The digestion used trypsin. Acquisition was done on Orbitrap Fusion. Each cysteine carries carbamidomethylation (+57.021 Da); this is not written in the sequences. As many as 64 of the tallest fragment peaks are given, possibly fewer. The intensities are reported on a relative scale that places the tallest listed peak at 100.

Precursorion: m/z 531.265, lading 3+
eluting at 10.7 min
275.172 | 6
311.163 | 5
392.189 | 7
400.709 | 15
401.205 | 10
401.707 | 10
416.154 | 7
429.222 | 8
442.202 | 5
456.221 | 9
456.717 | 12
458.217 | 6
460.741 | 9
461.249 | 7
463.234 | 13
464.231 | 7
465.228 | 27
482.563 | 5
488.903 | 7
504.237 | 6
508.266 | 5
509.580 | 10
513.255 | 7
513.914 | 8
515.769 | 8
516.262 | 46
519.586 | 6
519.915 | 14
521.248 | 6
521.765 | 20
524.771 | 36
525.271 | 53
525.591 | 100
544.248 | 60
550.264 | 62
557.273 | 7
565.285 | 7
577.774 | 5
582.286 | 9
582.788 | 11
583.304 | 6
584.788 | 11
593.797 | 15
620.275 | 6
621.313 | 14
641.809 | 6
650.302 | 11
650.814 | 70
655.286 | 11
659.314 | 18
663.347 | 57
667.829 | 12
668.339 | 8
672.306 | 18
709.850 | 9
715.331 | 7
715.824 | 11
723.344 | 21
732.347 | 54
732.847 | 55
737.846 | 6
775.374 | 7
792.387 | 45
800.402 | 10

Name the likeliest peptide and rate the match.
KYHDQKELSGMQK (secure)

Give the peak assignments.
275.172 -> y2+; 392.189 -> b6-NH3++; 400.709 -> b6++; 416.154 -> int(YHD); 429.222 -> b3+; 456.221 -> b7-H2O++; 456.717 -> b7-NH3++; 460.741 -> y8++; 463.234 -> y4+; 465.228 -> b7++; 513.255 -> b8-NH3++; 515.769 -> y9-H2O++; 516.262 -> y9-NH3++; 521.765 -> b8++; 524.771 -> y9++; 525.271 -> precursor-H2O+++; 525.591 -> precursor-NH3+++; 544.248 -> b4+; 550.264 -> y5+; 565.285 -> b9++; 582.286 -> y10++; 582.788 -> y10++ M+1; 584.788 -> b10-H2O++; 593.797 -> b10++; 641.809 -> y11-H2O++; 650.302 -> b11-H2O++; 650.814 -> y11++; 655.286 -> b5-NH3+; 659.314 -> b11++; 663.347 -> y6+; 672.306 -> b5+; 723.344 -> b12++; 732.347 -> y12++; 732.847 -> y12++ M+1; 775.374 -> y7-NH3+; 792.387 -> y7+; 800.402 -> b6+

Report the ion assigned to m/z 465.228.
The ion b7++ gives the peak at m/z 465.228; it corresponds to the first 7 residues (KYHDQKE), charge 2+.

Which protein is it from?
Uncharacterized protein (BB050_01623, A0A1G5C2L7, Flavobacterium anhuiense), residues 39 to 51; number of other genes with the same peptide: 1.

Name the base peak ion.
At m/z 525.591 the ion is precursor-NH3+++, which denotes the whole peptide after loss of ammonia.

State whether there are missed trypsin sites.
Missed after K1 and K6; count 2.